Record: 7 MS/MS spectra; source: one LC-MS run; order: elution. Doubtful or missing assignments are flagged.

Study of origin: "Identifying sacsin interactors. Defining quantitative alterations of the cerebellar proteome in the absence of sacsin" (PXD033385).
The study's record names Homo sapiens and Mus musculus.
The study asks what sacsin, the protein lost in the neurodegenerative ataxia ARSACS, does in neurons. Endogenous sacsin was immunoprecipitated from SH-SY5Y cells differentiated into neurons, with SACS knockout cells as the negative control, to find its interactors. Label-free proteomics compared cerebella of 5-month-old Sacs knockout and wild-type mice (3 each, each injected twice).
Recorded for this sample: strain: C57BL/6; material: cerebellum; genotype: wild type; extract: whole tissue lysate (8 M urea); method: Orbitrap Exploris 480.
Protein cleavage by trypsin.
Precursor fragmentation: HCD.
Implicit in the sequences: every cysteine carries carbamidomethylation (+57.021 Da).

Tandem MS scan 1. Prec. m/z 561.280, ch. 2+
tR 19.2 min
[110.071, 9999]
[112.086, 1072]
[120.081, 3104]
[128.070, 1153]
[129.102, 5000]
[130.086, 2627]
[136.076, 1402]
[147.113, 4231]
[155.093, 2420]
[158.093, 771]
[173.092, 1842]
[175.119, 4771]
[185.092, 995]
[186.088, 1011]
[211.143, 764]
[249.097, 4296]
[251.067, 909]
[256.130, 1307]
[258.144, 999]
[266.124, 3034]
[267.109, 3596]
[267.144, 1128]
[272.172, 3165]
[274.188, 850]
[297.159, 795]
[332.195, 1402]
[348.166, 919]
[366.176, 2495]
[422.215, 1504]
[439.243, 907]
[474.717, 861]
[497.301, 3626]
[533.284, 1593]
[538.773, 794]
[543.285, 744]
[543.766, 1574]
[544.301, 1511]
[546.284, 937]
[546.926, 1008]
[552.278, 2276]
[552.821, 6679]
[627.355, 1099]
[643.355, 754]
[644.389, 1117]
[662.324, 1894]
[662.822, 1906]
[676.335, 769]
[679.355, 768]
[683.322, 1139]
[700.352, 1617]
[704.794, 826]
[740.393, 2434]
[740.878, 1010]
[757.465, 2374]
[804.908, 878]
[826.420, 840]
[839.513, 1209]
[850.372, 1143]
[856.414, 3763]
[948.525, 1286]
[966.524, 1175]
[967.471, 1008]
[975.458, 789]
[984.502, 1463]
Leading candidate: AFLNESQANK (confidence 0.55); alternatively HQRTHTGER (confidence 0.10); alternatively another sequence or form (confidence 0.35)
The evidence is split between these peptides.
Precursor neutral mass: 1120.545 Da
Peak assignments for the first candidate: 120.08 = imm F, 129.10 = y1-H2O, 130.09 = y1-NH3, 147.11 = y1, 332.20 = b3, 552.28 = parent-H2O 2+, 662.32 = b6, 676.34 = y6, 975.46 = b9

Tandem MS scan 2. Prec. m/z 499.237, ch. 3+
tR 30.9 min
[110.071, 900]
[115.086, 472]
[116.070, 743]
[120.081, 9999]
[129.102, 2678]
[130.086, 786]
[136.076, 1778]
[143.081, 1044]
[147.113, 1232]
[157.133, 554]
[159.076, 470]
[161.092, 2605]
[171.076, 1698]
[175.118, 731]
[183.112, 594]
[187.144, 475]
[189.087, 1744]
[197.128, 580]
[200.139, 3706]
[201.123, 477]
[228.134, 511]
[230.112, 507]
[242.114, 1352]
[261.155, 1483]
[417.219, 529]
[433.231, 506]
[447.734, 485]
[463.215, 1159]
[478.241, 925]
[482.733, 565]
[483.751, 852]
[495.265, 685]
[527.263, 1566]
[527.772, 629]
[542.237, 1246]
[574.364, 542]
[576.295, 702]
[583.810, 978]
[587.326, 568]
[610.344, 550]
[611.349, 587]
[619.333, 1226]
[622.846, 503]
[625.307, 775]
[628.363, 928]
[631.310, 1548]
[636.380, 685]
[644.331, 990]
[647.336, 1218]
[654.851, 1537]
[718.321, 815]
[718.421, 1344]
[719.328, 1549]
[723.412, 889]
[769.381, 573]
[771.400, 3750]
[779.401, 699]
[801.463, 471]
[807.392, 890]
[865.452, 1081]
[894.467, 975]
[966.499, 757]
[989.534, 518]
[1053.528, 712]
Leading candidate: TIRSEGYFGM(+15.99)YR (confidence 0.90)
Chemical formula: C66H98N18O20S; Calculated monoisotopic mass: 1494.6925 Da; Intensity explained: 26%; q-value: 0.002; From protein: Mitochondrial glutamate carrier 1 (Slc25a22, Q9D6M3); Protein's organism: Mus musculus; Precursor neutral mass: 1494.689 Da
Peak assignments: 120.08 = imm F, 136.08 = imm Y, 175.12 = y1, 187.14 = a2, 197.13 = b2-H2O, 478.24 = y4-CH4SO, 542.24 = y4, 625.31 = y5-CH4SO, 644.33 = b6, 779.40 = a7, 807.39 = b7

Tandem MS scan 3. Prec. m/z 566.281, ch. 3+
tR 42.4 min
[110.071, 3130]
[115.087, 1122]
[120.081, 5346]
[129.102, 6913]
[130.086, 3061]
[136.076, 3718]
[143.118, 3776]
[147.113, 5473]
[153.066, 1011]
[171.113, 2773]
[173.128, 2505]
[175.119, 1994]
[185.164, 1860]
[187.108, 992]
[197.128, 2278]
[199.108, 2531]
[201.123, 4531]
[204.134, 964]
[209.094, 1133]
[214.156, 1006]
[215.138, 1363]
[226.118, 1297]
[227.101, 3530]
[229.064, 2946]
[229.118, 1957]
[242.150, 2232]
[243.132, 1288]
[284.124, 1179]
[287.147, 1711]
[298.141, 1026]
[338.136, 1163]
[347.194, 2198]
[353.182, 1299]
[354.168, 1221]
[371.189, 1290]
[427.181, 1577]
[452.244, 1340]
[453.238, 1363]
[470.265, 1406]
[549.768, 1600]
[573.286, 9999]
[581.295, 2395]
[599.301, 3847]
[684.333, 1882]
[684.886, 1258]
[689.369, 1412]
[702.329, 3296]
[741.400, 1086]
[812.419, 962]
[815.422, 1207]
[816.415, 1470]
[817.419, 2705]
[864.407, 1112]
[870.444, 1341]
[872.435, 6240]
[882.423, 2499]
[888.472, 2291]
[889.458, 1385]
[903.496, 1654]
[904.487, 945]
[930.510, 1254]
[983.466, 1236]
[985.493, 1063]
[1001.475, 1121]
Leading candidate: QLEVEPEGLEPEAEK (confidence 0.99)
Chemical formula: C73H117N17O29; Calculated monoisotopic mass: 1695.8203 Da; Intensity explained: 64%; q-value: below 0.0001; From protein: Lon protease homolog, mitochondrial (Lonp1, Q8CGK3); Protein's organism: Mus musculus; Precursor neutral mass: 1695.821 Da
Peak assignments: 129.10 = y1-H2O, 130.09 = y1-NH3, 143.12 = internal-GL-CO, 147.11 = y1, 171.11 = internal-GL, 199.11 = internal-EP-CO, 201.12 = internal-EV-CO, 209.09 = internal-EP-H2O, 214.16 = a2, 215.14 = internal-LE-CO, 227.10 = internal-EP, 229.12 = internal-EV, 242.15 = b2, 243.13 = internal-LE, 284.12 = internal-PEG, 287.15 = y5 2+, 298.14 = internal-PEA, 347.19 = y3, 353.18 = b3-H2O, 354.17 = b3-NH3, 371.19 = b3, 427.18 = internal-EPEA, 452.24 = b4-H2O, 453.24 = b4-NH3, 470.27 = b4, 549.77 = y10 2+, 573.29 = y5, 581.30 = b5-H2O, 599.30 = b5, 702.33 = y6, 815.42 = y7, 864.41 = b8-H2O, 872.44 = y8, 882.42 = b8, 983.47 = y9-H2O, 1001.48 = y9

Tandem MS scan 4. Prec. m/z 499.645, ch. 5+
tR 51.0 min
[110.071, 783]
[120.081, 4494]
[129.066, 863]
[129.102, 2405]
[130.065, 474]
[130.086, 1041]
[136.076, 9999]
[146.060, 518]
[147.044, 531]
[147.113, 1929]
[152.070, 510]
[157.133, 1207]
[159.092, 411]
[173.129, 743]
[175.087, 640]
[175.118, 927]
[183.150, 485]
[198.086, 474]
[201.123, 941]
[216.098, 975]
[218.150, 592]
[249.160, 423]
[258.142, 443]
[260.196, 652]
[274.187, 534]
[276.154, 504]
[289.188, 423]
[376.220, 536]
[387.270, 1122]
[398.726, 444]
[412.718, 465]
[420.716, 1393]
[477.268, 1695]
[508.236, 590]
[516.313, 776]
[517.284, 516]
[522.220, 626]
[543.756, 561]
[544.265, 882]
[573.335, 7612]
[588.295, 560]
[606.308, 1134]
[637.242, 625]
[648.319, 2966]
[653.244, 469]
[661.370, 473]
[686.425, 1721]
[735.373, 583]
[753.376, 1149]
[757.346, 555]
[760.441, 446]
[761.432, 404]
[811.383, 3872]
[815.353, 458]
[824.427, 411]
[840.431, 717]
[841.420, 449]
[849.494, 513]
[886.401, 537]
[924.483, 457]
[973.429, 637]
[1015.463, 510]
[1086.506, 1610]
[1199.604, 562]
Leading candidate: LSELDDRADALQAGASQFETSAAK (confidence 0.90)
Chemical formula: C104H168N30O41; Calculated monoisotopic mass: 2493.1983 Da; Intensity explained: 42%; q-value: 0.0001; Precursor neutral mass: 2493.189 Da
Peak assignments: 120.08 = imm F, 129.10 = y1-H2O, 130.09 = y1-NH3, 147.11 = y1, 173.13 = a2, 198.09 = internal-GAS-H2O, 201.12 = b2, 216.10 = internal-GAS, 218.15 = y2, 289.19 = y3, 376.22 = y4, 477.27 = y5, 508.24 = b9 2+, 543.76 = b10 2+, 588.30 = y6-H2O, 606.31 = y6, 648.32 = y13 2+, 735.37 = y7-H2O, 753.38 = y7, 811.38 = b7-H2O, 1015.46 = b9, 1086.51 = b10, 1199.60 = b11

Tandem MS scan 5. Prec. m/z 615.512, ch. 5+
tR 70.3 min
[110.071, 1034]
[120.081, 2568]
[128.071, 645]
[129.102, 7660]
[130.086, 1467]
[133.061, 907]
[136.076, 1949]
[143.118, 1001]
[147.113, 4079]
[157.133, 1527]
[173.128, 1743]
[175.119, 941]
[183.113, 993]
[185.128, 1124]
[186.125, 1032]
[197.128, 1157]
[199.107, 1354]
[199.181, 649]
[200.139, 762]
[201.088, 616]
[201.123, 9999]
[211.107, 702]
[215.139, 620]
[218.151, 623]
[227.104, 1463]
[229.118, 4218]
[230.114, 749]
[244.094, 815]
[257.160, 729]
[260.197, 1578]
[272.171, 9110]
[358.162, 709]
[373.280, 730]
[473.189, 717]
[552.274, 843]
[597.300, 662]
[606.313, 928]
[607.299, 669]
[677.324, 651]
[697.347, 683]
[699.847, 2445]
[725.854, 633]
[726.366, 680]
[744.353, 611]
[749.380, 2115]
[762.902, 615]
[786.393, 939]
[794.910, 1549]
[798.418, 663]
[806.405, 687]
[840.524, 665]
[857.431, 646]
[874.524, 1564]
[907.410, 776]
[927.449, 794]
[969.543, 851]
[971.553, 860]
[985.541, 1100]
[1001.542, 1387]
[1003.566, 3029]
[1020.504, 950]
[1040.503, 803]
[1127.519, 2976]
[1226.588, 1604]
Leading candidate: INGDKTDYLTVDQLVSFLNEHQRDPR (confidence 0.90)
Chemical formula: C133H209N39O45; Calculated monoisotopic mass: 3072.5265 Da; Intensity explained: 26%; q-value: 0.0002; Precursor neutral mass: 3072.524 Da
Peak assignments: 110.07 = imm H, 120.08 = imm F, 136.08 = imm Y, 175.12 = y1, 200.14 = a2, 211.11 = b2-NH3, 257.16 = a3, 272.17 = y2, 552.27 = b10-H2O 2+, 699.85 = y11 2+, 744.35 = b7, 749.38 = y12 2+, 907.41 = b8, 1020.50 = b9

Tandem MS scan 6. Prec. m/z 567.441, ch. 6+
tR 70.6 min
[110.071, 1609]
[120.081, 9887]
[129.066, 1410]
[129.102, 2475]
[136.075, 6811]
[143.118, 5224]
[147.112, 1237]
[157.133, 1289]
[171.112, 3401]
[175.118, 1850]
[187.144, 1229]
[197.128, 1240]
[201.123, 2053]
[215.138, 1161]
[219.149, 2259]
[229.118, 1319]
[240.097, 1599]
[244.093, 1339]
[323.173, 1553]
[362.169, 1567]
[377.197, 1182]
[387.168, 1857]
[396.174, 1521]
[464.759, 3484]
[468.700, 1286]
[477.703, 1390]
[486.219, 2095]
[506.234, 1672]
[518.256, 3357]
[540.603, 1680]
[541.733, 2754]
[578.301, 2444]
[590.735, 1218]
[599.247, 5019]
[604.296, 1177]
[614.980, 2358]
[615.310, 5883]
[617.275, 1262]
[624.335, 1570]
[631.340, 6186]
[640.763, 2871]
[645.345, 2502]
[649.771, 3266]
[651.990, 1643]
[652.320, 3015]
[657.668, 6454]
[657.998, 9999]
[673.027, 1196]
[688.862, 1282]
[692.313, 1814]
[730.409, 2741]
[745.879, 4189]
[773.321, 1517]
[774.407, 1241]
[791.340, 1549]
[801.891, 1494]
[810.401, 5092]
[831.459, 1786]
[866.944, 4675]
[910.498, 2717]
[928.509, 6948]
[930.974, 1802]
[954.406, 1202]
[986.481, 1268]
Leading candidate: HNHDLSSYQDTIQQLENELRGTKWEMAR (confidence 0.99)
Chemical formula: C144H223N45O49S; Calculated monoisotopic mass: 3398.6062 Da; Intensity explained: 41%; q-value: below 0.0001; Precursor neutral mass: 3398.602 Da
Peak assignments: 110.07 = imm H, 136.08 = imm Y, 175.12 = y1, 244.09 = b4-NH3 2+, 377.20 = y3, 387.17 = b7-H2O 2+, 396.17 = b7 2+, 468.70 = b8-H2O 2+, 477.70 = b8 2+, 486.22 = internal-LENE, 506.23 = y4, 540.60 = y13 3+, 541.73 = b9 2+, 578.30 = y14 3+, 590.74 = b10-NH3 2+, 599.25 = b10 2+, 617.28 = b5, 624.34 = y10 2+, 640.76 = b11-H2O 2+, 649.77 = b11 2+, 688.86 = y11 2+, 692.31 = y5, 745.88 = y12 2+, 773.32 = b7-H2O, 791.34 = b7, 801.89 = y13-NH3 2+, 810.40 = y13 2+, 866.94 = y14 2+, 930.97 = y15 2+, 954.41 = b8, 986.48 = y16-NH3 2+
Apparently also in the isolation window: AVFVDLEPTVIDEVR/3 at m/z 567.97, with 171.11 = b2, 518.26 = y4, 631.34 = y5, 730.41 = y6, 831.46 = y7, 928.51 = y8

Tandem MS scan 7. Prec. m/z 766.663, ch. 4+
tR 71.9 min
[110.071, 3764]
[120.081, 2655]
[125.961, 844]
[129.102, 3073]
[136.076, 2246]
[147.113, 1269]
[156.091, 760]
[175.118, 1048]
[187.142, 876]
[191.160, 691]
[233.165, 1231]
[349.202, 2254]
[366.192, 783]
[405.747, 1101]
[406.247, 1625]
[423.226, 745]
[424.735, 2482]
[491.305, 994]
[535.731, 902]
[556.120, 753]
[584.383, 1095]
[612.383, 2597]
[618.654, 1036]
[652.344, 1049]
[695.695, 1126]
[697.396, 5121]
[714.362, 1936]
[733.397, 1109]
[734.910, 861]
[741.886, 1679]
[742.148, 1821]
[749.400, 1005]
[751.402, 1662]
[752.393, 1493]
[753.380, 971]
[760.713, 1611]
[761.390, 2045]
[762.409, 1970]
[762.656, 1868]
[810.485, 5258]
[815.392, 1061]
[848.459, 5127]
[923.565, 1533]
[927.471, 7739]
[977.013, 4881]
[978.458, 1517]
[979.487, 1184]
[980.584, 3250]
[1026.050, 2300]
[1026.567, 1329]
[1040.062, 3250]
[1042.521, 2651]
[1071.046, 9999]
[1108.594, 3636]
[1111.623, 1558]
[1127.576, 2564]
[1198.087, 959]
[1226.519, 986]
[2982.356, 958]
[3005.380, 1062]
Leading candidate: ERVLAQLLGMVCEVRPQVHPNYRVTV (confidence 0.90)
Chemical formula: C134H223N41O37S2; Calculated monoisotopic mass: 3062.6270 Da; Intensity explained: 64%; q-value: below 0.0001; From protein: V-type proton ATPase subunit G 2 (Atp6v1g2, Q9WTT4); Protein's organism: Mus musculus; Precursor neutral mass: 3062.623 Da
Peak assignments: 110.07 = imm H, 136.08 = imm Y, 349.20 = b6 2+, 405.75 = b7 2+, 424.74 = y7 2+, 618.65 = y15 3+, 697.40 = b6, 714.36 = y18 3+, 733.40 = y12 2+, 741.89 = b13-NH3 2+, 751.40 = y6, 762.41 = parent-NH3 4+, 762.66 = parent-NH3 4+ iso1, 810.49 = b7, 848.46 = y7, 923.57 = b8, 927.47 = y15 2+, 977.01 = y16 2+, 980.58 = b9, 1040.06 = b18 2+, 1042.52 = y17 2+, 1071.05 = y18 2+, 1108.59 = b19 2+, 1111.62 = b10, 1127.58 = y19 2+